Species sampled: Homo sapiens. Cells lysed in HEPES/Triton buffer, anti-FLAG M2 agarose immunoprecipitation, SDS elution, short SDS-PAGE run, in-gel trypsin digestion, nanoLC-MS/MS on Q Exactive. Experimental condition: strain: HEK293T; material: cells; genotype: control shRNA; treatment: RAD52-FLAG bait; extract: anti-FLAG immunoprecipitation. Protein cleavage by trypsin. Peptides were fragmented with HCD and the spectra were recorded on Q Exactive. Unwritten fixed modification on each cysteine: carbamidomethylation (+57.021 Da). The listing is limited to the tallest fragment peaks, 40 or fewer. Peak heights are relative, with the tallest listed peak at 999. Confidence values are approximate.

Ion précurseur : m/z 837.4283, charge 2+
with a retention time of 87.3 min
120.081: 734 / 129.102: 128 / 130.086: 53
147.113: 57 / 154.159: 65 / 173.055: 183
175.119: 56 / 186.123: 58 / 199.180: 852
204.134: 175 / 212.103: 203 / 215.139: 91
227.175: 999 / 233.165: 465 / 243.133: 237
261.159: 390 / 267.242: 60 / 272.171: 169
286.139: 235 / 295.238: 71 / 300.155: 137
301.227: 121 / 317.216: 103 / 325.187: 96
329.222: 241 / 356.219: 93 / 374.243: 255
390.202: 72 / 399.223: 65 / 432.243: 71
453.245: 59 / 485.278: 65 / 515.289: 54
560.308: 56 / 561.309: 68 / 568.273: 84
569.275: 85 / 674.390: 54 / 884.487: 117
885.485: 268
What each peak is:
ion	m/z
y1+	175.119
y2+	272.171
y4+	485.278
b1+	173.055
b2+	286.139
b3+	399.223
internal LLE	356.219
Imm-F	120.081
Call: (+43.01)-ELLEQISAFDNVPR 40%; another sequence or form 60%
Neutral mass: 1672.842 Da